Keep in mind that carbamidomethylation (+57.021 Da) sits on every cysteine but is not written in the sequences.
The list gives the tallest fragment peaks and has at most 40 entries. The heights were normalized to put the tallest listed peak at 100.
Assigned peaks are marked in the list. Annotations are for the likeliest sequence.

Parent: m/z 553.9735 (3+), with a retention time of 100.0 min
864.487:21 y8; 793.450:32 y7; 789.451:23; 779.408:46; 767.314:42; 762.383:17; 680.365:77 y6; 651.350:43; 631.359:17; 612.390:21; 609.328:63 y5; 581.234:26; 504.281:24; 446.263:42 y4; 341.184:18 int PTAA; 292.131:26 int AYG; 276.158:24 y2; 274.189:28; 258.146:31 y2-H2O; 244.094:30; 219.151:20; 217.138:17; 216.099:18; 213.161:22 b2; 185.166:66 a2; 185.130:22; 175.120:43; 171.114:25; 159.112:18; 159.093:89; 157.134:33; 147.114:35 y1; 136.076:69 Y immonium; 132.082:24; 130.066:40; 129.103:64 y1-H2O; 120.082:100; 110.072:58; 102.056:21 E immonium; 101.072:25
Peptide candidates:
  VINEPTAAALAYGLEK: 0.99
Mods: none
Theoretical neutral mass: 1658.8879 Da
Explained intensity: 42%
Backbone bonds with an ion: 8 of 15
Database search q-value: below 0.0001
Protein's organism: Candida albicans

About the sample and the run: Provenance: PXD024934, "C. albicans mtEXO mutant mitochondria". The sample is from Candida albicans. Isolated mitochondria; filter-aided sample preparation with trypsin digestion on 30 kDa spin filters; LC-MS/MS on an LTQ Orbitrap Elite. The sample: material: isolated mitochondria; extract: FASP trypsin digest. The proteins were cleaved with trypsin. Spectra were recorded on LTQ Orbitrap Elite using HCD fragmentation.